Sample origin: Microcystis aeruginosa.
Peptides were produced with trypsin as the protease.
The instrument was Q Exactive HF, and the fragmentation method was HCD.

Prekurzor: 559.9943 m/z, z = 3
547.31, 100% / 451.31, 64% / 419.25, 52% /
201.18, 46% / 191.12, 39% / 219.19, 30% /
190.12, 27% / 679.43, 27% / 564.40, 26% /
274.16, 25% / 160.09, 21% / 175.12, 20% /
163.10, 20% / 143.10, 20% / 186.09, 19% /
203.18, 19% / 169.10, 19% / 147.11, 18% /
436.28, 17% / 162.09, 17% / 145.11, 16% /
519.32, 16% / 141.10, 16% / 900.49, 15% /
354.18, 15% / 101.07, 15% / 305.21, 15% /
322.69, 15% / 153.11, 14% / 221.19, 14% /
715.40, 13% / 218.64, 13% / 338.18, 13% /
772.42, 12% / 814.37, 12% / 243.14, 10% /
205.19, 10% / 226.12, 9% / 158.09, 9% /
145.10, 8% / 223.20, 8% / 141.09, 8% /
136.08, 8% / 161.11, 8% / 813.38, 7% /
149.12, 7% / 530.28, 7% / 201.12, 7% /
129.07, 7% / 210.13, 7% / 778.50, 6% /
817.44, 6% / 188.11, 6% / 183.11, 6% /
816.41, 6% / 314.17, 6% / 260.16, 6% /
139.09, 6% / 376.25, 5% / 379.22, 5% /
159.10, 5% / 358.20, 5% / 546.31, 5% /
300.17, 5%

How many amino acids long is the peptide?
10 residues long.

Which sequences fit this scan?
[+304.2054]-NQPAGQVDIK[+304.2054]
Confidence in the match: near certain, 99%

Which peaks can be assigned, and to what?
101.07 → immonium Q
226.12 → int(PAG)
305.21 → cleaved tag
354.18 → int(QPAG)
419.25 → b1
451.31 → y1
519.32 → a2
530.28 → b2-17
547.31 → b2
564.40 → y2
679.43 → y3
715.40 → b4
772.42 → b5
778.50 → y4
900.49 → b6

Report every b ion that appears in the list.
b1, b2, b4, b5 and b6.